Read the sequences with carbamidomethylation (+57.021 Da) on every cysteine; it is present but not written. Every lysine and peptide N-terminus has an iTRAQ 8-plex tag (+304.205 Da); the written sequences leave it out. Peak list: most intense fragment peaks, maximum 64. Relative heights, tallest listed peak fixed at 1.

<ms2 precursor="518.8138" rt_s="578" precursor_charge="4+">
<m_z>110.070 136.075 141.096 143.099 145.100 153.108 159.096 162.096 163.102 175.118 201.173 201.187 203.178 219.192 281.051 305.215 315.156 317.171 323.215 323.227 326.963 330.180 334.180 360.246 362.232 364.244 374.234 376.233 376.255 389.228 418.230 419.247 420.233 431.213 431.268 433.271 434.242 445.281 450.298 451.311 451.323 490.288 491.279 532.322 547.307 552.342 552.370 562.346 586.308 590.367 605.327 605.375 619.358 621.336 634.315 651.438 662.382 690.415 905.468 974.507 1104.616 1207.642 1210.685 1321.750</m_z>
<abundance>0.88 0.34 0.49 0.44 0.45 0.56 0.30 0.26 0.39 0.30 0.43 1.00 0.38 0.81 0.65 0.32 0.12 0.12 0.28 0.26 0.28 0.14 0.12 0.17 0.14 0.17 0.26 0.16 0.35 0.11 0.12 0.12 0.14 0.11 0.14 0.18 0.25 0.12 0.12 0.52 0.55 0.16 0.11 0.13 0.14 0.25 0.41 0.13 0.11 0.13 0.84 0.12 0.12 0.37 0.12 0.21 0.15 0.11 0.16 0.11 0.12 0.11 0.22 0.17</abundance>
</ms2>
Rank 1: ANDKGDLVVTK [0.90]
PTMs: only the fixed ones
Elemental formula: C70[13C]21H158N23[15N]3O27
Calculated mass: 2071.2405 Da
Backbone bonds with an ion: 6 of 10
Measured neutral mass: 2071.226 Da
Residues whose order the peaks leave open: K4-V8
Peak annotations:
305.215 → tag ion
376.255 → b1
451.323 → y1
490.288 → b2
552.370 → y2
605.327 → b3
651.438 → y3

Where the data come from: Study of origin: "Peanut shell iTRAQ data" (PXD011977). The material is from Arachis hypogaea. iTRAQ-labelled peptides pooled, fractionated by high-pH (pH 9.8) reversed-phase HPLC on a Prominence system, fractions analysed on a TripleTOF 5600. The sample: run type: fraction series; material: shell; extract: high-pH reversed-phase peptide fraction; itraq channels: mixed treatment conditions. Cleaved with trypsin. Spectra from TripleTOF 5600.